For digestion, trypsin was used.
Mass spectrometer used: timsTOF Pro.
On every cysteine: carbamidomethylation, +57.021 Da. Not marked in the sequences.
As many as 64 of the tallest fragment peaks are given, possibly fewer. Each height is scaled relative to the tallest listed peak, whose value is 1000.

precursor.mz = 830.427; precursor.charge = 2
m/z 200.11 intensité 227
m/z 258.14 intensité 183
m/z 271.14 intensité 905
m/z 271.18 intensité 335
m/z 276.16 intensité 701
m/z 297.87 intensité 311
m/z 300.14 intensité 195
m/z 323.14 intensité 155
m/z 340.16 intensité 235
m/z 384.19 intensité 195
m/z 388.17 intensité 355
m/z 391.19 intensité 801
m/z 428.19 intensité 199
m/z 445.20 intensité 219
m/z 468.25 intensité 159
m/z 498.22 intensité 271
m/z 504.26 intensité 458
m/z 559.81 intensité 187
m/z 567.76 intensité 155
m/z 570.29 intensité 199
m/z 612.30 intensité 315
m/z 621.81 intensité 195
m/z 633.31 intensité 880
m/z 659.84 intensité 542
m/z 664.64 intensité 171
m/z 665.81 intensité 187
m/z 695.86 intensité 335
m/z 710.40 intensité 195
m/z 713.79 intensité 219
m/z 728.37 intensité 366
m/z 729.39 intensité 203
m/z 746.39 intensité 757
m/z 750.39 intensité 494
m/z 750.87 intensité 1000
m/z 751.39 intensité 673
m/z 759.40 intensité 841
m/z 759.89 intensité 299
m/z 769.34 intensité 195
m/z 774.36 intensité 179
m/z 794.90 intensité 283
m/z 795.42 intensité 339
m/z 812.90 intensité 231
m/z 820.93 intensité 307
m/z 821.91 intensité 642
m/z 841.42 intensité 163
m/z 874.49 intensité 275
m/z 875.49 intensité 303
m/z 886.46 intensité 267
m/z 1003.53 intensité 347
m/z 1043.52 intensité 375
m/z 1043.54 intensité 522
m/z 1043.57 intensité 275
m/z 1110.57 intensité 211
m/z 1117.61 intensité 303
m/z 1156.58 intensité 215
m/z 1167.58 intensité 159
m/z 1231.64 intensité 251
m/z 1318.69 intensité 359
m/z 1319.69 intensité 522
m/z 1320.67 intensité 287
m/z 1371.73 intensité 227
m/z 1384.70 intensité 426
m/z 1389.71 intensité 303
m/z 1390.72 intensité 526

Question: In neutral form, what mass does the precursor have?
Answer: Evaluating 2 × (m/z − 1.00728) gives 1658.839 Da.

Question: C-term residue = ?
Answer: K, that is, lysine.

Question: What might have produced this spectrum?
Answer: AAQASDLEKIELDEK
Match confidence: confident, 99%
Next best: none found

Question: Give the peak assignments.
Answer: 276.16 is y(2) +EK; 391.19 is y(3) +D; 504.26 is y(4) +L; 633.31 is y(5) +E; 746.39 is y(6) +I; 874.49 is y(7) +K; 1003.53 is y(8) +E; 1231.64 is y(10) +DL; 1318.69 is y(11) +S; 659.84 is y(11)^2+; 1389.71 is y(12) +A; 759.40 is y(13)^2+ +Q; 794.90 is y(14)^2+ +A; 271.14 is b(3) +AAQ; 1156.58 is b(11); 1384.70 is b(13) +LD; 258.14 is y(2)-H2O; 728.37 is y(6)-H2O; 750.39 is y(13)-H2O^2+; 750.87 is y(13)-NH3^2+; 769.34 is b(8)-NH3; 821.91 is parent-NH3^2+; 875.49 is y(7) M+1; 1319.69 is y(11) M+1